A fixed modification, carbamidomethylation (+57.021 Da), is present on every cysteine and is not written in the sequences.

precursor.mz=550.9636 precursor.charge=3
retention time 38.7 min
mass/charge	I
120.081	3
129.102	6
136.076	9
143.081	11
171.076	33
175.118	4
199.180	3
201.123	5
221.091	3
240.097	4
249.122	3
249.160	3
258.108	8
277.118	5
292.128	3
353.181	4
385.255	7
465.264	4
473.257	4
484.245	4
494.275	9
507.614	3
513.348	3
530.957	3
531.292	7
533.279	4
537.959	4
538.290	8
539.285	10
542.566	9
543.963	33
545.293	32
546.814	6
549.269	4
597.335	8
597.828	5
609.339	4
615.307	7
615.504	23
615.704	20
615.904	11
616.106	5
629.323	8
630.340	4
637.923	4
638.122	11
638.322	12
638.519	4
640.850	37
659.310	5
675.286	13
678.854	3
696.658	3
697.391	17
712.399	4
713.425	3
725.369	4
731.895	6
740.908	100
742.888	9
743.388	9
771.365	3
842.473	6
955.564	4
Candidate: [+42.0106]-QSLSTHLEAEKPLR
Assignment confidence: 99%
Modified residues: acetylation on the N-terminus
Formula: C71H119N21O24
Precursor error: -2.9 ppm
Matched intensity: 52%
Cleavages seen: 11 of 13
Protein match: bMERB domain-containing protein 1 (BMERB1, Q96MC5)
Protein positions: 5-18
Residues whose order the peaks leave open: A9-E10, P12-L13
Ions assigned: y13++ (740.908); y11++ (640.850); b1 (171.076); prec-NH3+++ (545.293); y12++ (697.391); a1 (143.081); y13+++ (494.275); y9-NH3++ (538.290); y10++ (597.335); b2 (258.108); y3 (385.255); y9++ (546.814); y13-H2O++ (731.895); y7 (842.473); internal SL (201.123); y8 (955.564); b2-H2O (240.097); b3-H2O (353.181); y1 (175.118); y12+++ (465.264); y4 (513.348); y6 (713.425)

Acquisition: The origin of the sample is Homo sapiens. The protein sample was treated with trypsin for digestion. Ions fragmented via HCD.